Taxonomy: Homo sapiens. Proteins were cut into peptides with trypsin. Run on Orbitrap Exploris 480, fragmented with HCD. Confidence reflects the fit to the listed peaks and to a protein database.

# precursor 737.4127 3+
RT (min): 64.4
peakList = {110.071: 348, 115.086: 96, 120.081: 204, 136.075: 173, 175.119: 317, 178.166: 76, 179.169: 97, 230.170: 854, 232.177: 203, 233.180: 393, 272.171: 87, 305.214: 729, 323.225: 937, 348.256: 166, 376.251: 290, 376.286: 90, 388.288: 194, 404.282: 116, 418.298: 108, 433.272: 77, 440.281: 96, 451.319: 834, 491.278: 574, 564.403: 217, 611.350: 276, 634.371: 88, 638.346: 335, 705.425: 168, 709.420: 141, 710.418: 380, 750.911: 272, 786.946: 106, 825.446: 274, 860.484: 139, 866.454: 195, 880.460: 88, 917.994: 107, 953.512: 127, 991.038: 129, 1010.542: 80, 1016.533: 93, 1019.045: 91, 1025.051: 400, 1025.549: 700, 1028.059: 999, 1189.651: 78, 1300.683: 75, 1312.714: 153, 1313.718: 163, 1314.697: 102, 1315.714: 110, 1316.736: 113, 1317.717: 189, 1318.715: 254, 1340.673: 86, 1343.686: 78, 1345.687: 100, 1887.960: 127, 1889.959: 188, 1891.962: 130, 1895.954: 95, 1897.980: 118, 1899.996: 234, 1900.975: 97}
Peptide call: (tmtpro)-ADFVESK(tmtpro)DVC(cam)K(tmtpro)
ID confidence: 99%
Mods: a TMTpro tag on the N-terminus, a TMTpro tag on K7, carbamidomethylation on C10 and a TMTpro tag on K11
Elemental formula: C79[13C]21H163N17[15N]6O29S
Calculated monoisotopic mass: 2209.2234 Da
Matched intensity: 33%
Backbone bonds with an ion: 8 of 10
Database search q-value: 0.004
Protein: Albumin (ALB, P02768)
Organism: Homo sapiens
Observed mass: 2209.216 Da
Peptide ends: one end was not made by the enzyme
Residues whose order the peaks leave open: V4-E5, S6-K7
Fragment assignments: 451.319 [y1] | 305.214 [whole tag] | 491.278 [b2] | 710.418 [y3] | 638.346 [b3] | 376.251 [b1] | 611.350 [y2] | 825.446 [y4] | 750.911 [b8^2] | 120.081 [Imm-F] | 866.454 [b5] | 348.256 [a1] | 860.484 [y9^2] | 917.994 [y10^2] | 786.946 [y8^2] | 880.460 [b10^2]